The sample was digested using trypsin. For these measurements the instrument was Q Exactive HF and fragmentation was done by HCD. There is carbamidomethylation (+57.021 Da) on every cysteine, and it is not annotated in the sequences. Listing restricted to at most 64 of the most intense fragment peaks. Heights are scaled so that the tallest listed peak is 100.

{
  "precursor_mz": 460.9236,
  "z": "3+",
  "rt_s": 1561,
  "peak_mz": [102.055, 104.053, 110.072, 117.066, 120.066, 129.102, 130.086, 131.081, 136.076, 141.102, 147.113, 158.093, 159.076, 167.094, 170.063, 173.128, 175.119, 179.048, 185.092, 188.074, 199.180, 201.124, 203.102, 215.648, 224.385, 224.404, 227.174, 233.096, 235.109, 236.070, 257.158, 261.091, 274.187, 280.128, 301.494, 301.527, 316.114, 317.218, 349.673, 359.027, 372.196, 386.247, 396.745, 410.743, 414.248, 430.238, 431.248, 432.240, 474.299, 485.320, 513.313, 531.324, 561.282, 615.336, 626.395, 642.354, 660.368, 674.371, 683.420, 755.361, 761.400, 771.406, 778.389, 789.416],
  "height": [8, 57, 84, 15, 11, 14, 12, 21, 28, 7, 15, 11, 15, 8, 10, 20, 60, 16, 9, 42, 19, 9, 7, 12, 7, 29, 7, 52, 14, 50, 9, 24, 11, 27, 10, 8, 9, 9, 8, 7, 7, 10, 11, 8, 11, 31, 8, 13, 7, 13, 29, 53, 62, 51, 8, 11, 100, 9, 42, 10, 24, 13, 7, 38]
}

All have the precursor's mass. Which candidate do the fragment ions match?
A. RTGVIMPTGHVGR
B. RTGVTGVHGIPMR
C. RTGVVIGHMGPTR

RTGVVIGHMGPTR, choice C. The matched b and y ions number 3 for A, 3 for B and 12 for C.

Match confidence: 0.99
Fragment annotation:
175.119	y1 +R
430.238	y4 +GPT
561.282	y5 +M
349.673	y6++ +H
755.361	y7 +G
158.093	b3++ +RTG
414.248	b4 +V
513.313	b5 +V
257.158	b5++
626.395	b6 +I
683.420	b7 +G
410.743	b8++ +H
485.320	a5
104.053	imm(M)
110.072	imm(H)